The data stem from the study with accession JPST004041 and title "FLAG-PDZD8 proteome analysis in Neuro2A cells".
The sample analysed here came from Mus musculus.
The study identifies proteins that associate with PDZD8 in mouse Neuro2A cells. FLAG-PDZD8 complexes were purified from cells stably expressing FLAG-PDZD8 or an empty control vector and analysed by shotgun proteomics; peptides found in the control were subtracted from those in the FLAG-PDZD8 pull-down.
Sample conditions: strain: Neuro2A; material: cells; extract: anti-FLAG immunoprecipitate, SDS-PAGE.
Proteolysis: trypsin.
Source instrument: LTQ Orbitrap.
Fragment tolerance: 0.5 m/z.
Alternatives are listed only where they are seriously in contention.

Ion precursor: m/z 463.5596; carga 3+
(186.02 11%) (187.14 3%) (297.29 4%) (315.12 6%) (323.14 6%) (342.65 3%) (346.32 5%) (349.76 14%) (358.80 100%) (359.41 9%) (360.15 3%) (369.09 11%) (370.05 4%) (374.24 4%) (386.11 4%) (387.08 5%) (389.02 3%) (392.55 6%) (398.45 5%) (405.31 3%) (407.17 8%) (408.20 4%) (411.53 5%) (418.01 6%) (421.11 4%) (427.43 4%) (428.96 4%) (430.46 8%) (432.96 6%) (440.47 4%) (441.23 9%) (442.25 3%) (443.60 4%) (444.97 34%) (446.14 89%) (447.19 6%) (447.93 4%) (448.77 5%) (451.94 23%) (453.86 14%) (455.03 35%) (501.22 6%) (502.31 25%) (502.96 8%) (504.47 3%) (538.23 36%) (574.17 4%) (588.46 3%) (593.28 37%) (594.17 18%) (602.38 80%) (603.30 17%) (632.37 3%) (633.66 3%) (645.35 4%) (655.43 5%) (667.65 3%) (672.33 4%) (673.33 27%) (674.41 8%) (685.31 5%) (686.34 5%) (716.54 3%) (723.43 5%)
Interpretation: GKEAN[Deamidated]GDAGEKSPK 98%
PTMs: deamidation on N5 | Formula: C56H93N17O24 | Mass error: -0.7 ppm | Matched intensity: 49% | Source protein: Nucleolar RNA helicase 2 (Ddx21, Q9JIK5) | Protein's organism: Mus musculus | Order not fixed by the main ion series: G1-K2, G6-D7, G9-K14
Marked peaks:
(186.02 11%)(b2) (187.14 3%)(unassigned) (297.29 4%)(unassigned) (315.12 6%)(b3) (323.14 6%)(unassigned) (342.65 3%)(unassigned) (346.32 5%)(unassigned) (349.76 14%)(y7-H2O^2+) (358.80 100%)(y7^2+) (359.41 9%)(unassigned) (360.15 3%)(unassigned) (369.09 11%)(b4-NH3) (370.05 4%)(b4-NH3 13C) (374.24 4%)(unassigned) (386.11 4%)(b4) (387.08 5%)(unassigned) (389.02 3%)(unassigned) (392.55 6%)(unassigned) (398.45 5%)(unassigned) (405.31 3%)(unassigned) (407.17 8%)(y8-H2O^2+) (408.20 4%)(unassigned) (411.53 5%)(unassigned) (418.01 6%)(unassigned) (421.11 4%)(unassigned) (427.43 4%)(unassigned) (428.96 4%)(unassigned) (430.46 8%)(unassigned) (432.96 6%)(unassigned) (440.47 4%)(unassigned) (441.23 9%)(y4-H2O) (442.25 3%)(unassigned) (443.60 4%)(unassigned) (444.97 34%)(y9^2+) (446.14 89%)(unassigned) (447.19 6%)(unassigned) (447.93 4%)(unassigned) (448.77 5%)(unassigned) (451.94 23%)(unassigned) (453.86 14%)(unassigned) (455.03 35%)(unassigned) (501.22 6%)(b5) (502.31 25%)(y10^2+) (502.96 8%)(unassigned) (504.47 3%)(unassigned) (538.23 36%)(y11^2+) (574.17 4%)(unassigned) (588.46 3%)(unassigned) (593.28 37%)(unassigned) (594.17 18%)(unassigned) (602.38 80%)(y12^2+) (603.30 17%)(unassigned) (632.37 3%)(unassigned) (633.66 3%)(unassigned) (645.35 4%)(y6) (655.43 5%)(unassigned) (667.65 3%)(unassigned) (672.33 4%)(unassigned) (673.33 27%)(b7) (674.41 8%)(b7 13C) (685.31 5%)(unassigned) (686.34 5%)(unassigned) (716.54 3%)(unassigned) (723.43 5%)(unassigned)